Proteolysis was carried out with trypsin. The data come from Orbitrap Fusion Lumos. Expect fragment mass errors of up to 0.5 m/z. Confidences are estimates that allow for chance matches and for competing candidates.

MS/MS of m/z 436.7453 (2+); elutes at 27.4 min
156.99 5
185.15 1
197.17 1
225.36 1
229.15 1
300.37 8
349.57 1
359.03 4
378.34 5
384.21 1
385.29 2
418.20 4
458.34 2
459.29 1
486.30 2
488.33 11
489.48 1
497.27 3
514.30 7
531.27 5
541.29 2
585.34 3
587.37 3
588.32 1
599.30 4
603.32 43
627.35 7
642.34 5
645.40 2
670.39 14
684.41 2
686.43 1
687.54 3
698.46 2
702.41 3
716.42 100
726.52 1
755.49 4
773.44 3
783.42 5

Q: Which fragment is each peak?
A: 716.42 = y6; 603.32 = y5; 670.39 = b6; 488.33 = y4; 156.99 = b2; 642.34 = a6; 783.42 = b7; 755.49 = a7; 585.34 = y5-18; 698.46 = y6-18; 385.29 = b4; 541.29 = b5; 489.48 = y4 M+1

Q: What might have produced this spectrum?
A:
- GVIDRELA - confident, 99%

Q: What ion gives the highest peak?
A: The annotation at m/z 716.42 is y6, which stands for the last 6 residues (IDRELA), charge 1+.

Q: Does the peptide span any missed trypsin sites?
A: 1 found, after R5.

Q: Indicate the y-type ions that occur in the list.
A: y4, y5 and y6.

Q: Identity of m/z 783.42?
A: The ion b7 accounts for m/z 783.42: the first 7 residues (GVIDREL), charge 1+.